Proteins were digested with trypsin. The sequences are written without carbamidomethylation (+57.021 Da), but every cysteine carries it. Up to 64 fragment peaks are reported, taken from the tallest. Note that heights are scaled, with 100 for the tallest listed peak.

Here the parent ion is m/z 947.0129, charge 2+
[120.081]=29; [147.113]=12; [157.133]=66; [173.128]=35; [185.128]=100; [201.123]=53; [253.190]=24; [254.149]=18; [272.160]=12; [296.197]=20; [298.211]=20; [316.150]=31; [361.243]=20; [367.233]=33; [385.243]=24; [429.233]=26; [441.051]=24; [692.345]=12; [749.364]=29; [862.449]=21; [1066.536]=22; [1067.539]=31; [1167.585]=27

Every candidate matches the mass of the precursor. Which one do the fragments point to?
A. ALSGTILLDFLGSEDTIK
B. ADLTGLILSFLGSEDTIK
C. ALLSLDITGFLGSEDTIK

C fits best.

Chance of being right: 0.99
Peaks accounted for: immonium F = 120.081; y1 = 147.113; a2 = 157.133; internal LS-CO = 173.128; b2 = 185.128; internal LS = 201.123; internal ITG-H2O = 254.149; internal ITG = 272.160; b3 = 298.211; internal SLD = 316.150; y3 = 361.243; b4-H2O = 367.233; b4 = 385.243; internal LSLD = 429.233; y6 = 692.345; y7 = 749.364; y8 = 862.449; y10 = 1066.536; y11 = 1167.585